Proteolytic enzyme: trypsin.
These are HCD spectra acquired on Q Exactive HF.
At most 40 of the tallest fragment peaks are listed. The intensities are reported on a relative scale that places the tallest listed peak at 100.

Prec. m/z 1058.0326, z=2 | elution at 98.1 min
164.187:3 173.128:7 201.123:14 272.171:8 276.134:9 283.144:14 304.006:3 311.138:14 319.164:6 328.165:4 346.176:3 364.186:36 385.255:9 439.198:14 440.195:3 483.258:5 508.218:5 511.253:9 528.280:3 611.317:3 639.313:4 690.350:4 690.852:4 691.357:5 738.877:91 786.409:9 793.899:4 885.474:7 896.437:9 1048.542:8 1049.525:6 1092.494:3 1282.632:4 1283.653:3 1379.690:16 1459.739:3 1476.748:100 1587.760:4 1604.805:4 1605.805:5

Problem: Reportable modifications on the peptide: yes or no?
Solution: No, none to report.

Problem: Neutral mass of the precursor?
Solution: The calculation (m/z − 1.00728) × 2 returns 2114.051 Da.

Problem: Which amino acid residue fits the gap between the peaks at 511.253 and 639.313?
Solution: For a gap of 128.060, the match is glutamine (Q), with residue mass 128.059.

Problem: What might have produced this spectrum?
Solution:
  SIYFQPPSFYVSAQDLPR | 99%

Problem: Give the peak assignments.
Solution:
- 173.128: a2
- 201.123: b2
- 272.171: y2
- 276.134: FQ internal
- 283.144: YF-CO internal
- 311.138: YF internal
- 346.176: b3-H2O
- 364.186: b3
- 385.255: y3
- 439.198: YFQ internal
- 483.258: y4-NH3
- 511.253: b4
- 611.317: y5-NH3
- 639.313: b5
- 690.350: y12^2
- 690.852: y12^2 isotope
- 691.357: y12^2 2nd isotope
- 738.877: y13^2
- 786.409: y7
- 793.899: y14-H2O^2
- 885.474: y8
- 1048.542: y9
- 1049.525: prec-NH3^2
- 1282.632: y11
- 1379.690: y12
- 1476.748: y13
- 1604.805: y14
- 1605.805: y14 isotope

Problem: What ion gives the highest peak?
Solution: Ion: y13. m/z: 1476.748. Corresponds to the last 13 residues (PPSFYVSAQDLPR), charge 1+.

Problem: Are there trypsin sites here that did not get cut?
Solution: Missed sites: 0.

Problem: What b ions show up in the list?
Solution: b2, b3, b4 and b5.